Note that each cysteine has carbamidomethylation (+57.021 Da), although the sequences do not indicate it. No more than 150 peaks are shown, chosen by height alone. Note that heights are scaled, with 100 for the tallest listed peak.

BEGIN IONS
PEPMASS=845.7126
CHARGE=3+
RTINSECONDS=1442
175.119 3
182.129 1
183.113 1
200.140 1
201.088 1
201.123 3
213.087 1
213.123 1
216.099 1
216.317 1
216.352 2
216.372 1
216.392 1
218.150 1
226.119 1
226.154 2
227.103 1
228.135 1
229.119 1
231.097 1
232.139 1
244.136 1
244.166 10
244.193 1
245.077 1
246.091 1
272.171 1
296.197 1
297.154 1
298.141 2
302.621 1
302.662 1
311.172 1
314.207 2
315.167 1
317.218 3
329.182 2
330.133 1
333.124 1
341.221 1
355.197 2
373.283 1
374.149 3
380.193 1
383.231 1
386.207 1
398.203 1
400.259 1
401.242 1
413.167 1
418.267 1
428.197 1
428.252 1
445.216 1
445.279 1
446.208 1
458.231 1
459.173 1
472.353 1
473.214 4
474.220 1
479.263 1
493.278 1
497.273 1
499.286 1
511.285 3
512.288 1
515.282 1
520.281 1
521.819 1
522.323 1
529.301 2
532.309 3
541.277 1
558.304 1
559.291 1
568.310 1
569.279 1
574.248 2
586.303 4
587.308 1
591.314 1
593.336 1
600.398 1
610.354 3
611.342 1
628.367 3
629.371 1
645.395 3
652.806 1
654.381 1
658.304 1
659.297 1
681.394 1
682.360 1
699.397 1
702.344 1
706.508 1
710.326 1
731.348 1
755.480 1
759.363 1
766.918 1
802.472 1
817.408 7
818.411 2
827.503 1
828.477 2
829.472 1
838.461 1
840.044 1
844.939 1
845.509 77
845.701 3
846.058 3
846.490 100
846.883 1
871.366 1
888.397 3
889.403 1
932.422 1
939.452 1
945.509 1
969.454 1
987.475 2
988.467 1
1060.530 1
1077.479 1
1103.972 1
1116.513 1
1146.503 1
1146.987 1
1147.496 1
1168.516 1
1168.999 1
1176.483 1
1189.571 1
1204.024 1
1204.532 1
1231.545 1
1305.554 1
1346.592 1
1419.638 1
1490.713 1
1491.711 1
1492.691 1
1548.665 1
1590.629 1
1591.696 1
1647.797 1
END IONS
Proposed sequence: KAEEAETEVEDDEDKPEAFEPK
Posterior probability: 99%
Next best: n/a
PTMs: none
Monoisotopic mass: 2534.1184 Da
Explained intensity: 16%
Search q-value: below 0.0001
Species: Echinococcus multilocularis
Measured neutral mass: 2534.116 Da
Stretches of unproven order: A5-E6, P16-E17, F19-E20, P21-K22
Ion assignments: b2-H2O = 182.13; b2-NH3 = 183.11; b2 = 200.14; y2-H2O = 226.15; y2 = 244.17; internal-PEA = 298.14; b3-H2O = 311.17; b3 = 329.18; internal-AEE = 330.13; y3-H2O = 355.20; b4 = 458.23; internal-EEAE = 459.17; y4 = 520.28; y5 = 591.31; y11++ = 652.81; b6 = 658.30; y6-H2O = 702.34; y12++ = 710.33; b7 = 759.36; y7 = 817.41; y7 M+1 = 818.41; prec-NH3+++ = 840.04; b8-NH3 = 871.37; b8 = 888.40; b8 M+1 = 889.40; y8 = 945.51; b9-H2O = 969.45; b9 = 987.48; y9 = 1060.53; y19++ = 1103.97; b10 = 1116.51; b20++ = 1146.50; y20++ = 1168.52; y10 = 1189.57; y21++ = 1204.02; y21++ M+1 = 1204.53; b11 = 1231.55; b12 = 1346.59; y12 = 1419.64; y13 = 1548.67; b14 = 1590.63

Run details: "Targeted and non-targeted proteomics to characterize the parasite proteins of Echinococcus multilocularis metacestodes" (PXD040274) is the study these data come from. Source organism: Echinococcus multilocularis. Sample details: material: metacestode vesicle tissue; method: nanoLC C18, Q Exactive, data-dependent label-free. Enzyme used for proteolysis: trypsin. For these spectra the fragmentation method was HCD.